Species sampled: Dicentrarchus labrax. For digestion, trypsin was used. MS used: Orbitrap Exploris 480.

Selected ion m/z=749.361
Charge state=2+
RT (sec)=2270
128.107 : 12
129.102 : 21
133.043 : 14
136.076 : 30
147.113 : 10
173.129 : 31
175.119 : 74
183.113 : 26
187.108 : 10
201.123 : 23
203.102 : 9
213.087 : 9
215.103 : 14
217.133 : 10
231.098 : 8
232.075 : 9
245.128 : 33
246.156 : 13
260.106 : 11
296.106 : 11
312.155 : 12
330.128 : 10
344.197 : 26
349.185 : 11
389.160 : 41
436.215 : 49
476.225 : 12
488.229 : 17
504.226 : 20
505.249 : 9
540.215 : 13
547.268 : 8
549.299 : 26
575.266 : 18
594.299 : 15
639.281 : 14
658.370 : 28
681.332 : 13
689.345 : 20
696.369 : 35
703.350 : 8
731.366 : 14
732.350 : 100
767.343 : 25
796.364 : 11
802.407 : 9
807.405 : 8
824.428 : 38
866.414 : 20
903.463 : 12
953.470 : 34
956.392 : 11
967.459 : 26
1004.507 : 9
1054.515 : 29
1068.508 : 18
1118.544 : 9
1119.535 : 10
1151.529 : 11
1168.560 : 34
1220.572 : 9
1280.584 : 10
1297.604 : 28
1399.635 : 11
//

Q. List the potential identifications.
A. VTENTEQFISSSR
Confidence: 0.99

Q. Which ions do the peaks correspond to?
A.
173.129: a2
175.119: y1
183.113: b2-H2O
201.123: b2
203.102: int TE-CO
213.087: int TE-H2O
231.098: int TE
312.155: b3-H2O
349.185: y3
436.215: y4
549.299: y5
696.369: y6
807.405: y7-NH3
824.428: y7
953.470: y8
1054.515: y9
1151.529: y10-NH3
1168.560: y10
1280.584: y11-NH3
1297.604: y11

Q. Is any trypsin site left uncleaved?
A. None present.